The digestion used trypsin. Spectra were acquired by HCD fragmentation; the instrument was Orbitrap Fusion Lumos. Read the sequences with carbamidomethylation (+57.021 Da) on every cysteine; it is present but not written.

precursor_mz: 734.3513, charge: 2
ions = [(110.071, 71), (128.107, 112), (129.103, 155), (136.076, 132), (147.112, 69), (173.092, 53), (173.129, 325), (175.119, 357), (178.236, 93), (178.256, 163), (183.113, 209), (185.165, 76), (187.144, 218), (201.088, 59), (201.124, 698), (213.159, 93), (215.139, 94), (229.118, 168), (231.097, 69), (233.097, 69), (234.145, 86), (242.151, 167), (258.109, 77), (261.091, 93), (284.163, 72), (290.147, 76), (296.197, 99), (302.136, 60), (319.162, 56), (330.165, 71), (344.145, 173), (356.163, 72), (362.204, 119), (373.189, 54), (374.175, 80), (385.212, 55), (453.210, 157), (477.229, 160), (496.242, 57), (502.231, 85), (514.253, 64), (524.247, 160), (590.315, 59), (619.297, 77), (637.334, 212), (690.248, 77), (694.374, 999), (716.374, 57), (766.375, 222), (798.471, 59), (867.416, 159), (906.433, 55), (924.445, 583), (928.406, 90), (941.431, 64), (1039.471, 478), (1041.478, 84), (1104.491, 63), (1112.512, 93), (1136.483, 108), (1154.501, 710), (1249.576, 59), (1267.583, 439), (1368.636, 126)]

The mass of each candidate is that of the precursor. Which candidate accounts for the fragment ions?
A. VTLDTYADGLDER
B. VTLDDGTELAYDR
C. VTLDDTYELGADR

Select B (VTLDDGTELAYDR). A count of matched b and y ions gives 6 for A, 13 for B and 8 for C.

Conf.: very high
Explained peaks: 1154.501 [y10] | 201.124 [b2] | 924.445 [y8] | 1039.471 [y9] | 1267.583 [y11] | 175.119 [y1] | 173.129 [a2] | 766.375 [y6] | 187.144 [int TL-CO] | 637.334 [y5] | 183.113 [b2-H2O] | 524.247 [y4] | 867.416 [y7] | 453.210 [y3] | 136.076 [immonium Y] | 1368.636 [y12] | 1136.483 [y10-H2O] | 296.197 [b3-H2O] | 215.139 [int TL] | 290.147 [y2] | 330.165 [int TLD] | 231.097 [int TE] | 1249.576 [y11-H2O] | 906.433 [y8-H2O]
Probable second peptide in the scan: DLDASDM[Oxidation]LIDGASK [z=2] - 147.112 [y1] | 229.118 [b2] | 234.145 [y2] | 344.145 [b3] | 362.204 [y4] | 477.229 [y5] | 590.315 [y6]